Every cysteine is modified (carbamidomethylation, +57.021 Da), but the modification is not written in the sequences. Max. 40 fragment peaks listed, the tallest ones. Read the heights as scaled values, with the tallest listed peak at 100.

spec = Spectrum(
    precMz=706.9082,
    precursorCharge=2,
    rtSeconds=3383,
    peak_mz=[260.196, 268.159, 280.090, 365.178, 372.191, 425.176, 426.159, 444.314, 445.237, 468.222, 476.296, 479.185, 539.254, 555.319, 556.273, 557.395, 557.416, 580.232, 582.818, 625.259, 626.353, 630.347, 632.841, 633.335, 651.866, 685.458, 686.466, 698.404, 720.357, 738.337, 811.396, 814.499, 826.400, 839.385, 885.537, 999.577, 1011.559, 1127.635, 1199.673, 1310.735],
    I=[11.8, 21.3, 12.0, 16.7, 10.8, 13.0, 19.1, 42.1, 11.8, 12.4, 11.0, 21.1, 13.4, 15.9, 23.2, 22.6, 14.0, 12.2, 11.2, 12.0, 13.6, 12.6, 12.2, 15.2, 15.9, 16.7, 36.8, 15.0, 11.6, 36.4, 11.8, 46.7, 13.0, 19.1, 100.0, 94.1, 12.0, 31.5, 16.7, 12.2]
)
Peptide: ITAQNAEQIALLK (very high, 99%)
Formula: C62H109N17O20 | Theoretical neutral mass: 1411.8035 Da | Error: -1.2 ppm | Explained intensity: 46% | Bonds covered: 8 of 12 | From protein: Carboxypeptidase A1 (LOC113043258, A0A6P6JDN8) | Residues: 28-40
Interpreted peaks:
885.537	y8
999.577	y9
814.499	y7
444.314	y4
1127.635	y10
557.395	y5
839.385	b8-NH3
685.458	y6
555.319	y10-H2O^2
260.196	y2

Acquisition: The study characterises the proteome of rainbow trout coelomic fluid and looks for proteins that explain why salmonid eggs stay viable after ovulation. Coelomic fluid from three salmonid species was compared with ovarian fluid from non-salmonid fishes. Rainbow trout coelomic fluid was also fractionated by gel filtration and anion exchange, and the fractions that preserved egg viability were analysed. Proteins were proteolysed with trypsin. Mass spectrometer used: timsTOF Pro.